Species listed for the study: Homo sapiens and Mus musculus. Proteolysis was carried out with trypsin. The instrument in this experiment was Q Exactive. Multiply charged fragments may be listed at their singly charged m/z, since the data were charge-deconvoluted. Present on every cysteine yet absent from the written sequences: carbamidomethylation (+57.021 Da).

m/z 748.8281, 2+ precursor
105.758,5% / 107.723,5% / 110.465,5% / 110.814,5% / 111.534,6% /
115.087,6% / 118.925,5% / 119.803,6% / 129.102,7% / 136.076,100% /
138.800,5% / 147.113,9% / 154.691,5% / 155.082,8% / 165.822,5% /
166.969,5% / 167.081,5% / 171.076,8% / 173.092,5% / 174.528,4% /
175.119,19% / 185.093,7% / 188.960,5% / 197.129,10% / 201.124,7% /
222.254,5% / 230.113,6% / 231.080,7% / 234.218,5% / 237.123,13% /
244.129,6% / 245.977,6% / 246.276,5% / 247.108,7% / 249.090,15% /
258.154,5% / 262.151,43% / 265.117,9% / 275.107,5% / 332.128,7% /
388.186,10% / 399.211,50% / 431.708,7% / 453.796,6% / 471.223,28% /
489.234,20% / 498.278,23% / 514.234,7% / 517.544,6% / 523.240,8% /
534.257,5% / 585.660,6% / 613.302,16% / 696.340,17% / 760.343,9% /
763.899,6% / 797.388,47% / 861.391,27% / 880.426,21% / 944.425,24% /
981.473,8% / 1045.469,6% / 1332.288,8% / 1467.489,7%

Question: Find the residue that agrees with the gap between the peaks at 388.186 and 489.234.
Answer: For a gap of 101.048, the match is threonine (T), with residue mass 101.048.

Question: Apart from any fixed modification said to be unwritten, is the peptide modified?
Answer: Yes, it has cyclisation to pyroglutamate on the N-terminus, oxidation on M5 and oxidation on M7.

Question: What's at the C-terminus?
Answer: Arginine, i.e. R.

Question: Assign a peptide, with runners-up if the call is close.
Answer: [Gln->pyro-Glu]-QLYTM[Oxidation]TM[Oxidation]DVHSR
Certainty: 99%

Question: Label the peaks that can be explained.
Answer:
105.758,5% n/a / 107.723,5% n/a / 110.465,5% n/a / 110.814,5% n/a / 111.534,6% n/a /
115.087,6% n/a / 118.925,5% n/a / 119.803,6% n/a / 129.102,7% n/a / 136.076,100% Y immonium /
138.800,5% n/a / 147.113,9% n/a / 154.691,5% n/a / 155.082,8% n/a / 165.822,5% n/a /
166.969,5% n/a / 167.081,5% n/a / 171.076,8% n/a / 173.092,5% n/a / 174.528,4% n/a /
175.119,19% y1 / 185.093,7% n/a / 188.960,5% n/a / 197.129,10% a2 / 201.124,7% n/a /
222.254,5% n/a / 230.113,6% n/a / 231.080,7% internal-TM[Oxidation]-H2O / 234.218,5% n/a / 237.123,13% internal-YT-CO /
244.129,6% n/a / 245.977,6% n/a / 246.276,5% n/a / 247.108,7% internal-YT-H2O / 249.090,15% internal-TM[Oxidation] /
258.154,5% n/a / 262.151,43% y2 / 265.117,9% internal-YT / 275.107,5% n/a / 332.128,7% n/a /
388.186,10% b3 / 399.211,50% y3 / 431.708,7% n/a / 453.796,6% n/a / 471.223,28% b4-H2O /
489.234,20% b4 / 498.278,23% y4 / 514.234,7% n/a / 517.544,6% n/a / 523.240,8% n/a /
534.257,5% n/a / 585.660,6% n/a / 613.302,16% y5 / 696.340,17% y6-CH4SO / 760.343,9% y6 /
763.899,6% n/a / 797.388,47% y7-CH4SO / 861.391,27% y7 / 880.426,21% n/a / 944.425,24% y8-CH4SO /
981.473,8% n/a / 1045.469,6% y9-CH4SO / 1332.288,8% n/a / 1467.489,7% n/a

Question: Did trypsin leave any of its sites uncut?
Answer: No.